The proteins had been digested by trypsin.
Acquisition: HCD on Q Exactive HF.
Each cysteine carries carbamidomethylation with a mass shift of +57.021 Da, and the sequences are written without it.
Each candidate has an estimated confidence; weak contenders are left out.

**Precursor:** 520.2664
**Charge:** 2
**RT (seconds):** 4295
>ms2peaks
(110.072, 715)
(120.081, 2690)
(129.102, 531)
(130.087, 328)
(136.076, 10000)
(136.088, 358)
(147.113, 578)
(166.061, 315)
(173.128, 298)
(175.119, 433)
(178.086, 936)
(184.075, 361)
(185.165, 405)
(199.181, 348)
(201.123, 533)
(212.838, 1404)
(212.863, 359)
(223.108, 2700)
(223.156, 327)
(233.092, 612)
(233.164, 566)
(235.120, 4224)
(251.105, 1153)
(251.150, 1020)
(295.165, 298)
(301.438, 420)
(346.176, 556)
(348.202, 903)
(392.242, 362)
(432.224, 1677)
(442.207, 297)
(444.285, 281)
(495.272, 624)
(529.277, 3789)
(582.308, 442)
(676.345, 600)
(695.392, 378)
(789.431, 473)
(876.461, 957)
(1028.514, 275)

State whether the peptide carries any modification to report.
No, nothing to report.

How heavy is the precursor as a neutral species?
Computed: 1038.518 Da. Method: (m/z − 1.00728) × 2.

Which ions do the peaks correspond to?
| m/z | ion |
|---|---|
| 295.165 | y2 +LY |
| 432.224 | y3 +H |
| 529.277 | y4 +P |
| 676.345 | y5 +F |
| 789.431 | y6 +L |
| 876.461 | y7 +S |
| 251.105 | b2 +YS |
| 233.092 | b2-H2O |
| 346.176 | b3-H2O |
| 223.108 | a2 |
| 173.128 | SL-CO internal |
| 201.123 | SL internal |
| 223.156 | HL-CO internal |
| 235.120 | PH internal |
| 251.150 | HL internal |
| 348.202 | PHL internal |
| 495.272 | LFPH internal |
| 110.072 | immonium H |
| 120.081 | immonium F |
| 136.076 | immonium Y |

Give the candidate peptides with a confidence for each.
1. YSLFPHLY | near certain, 99%

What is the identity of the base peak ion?
m/z 136.076 is identified as immonium Y, representing the immonium ion of tyrosine.

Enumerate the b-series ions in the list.
b2.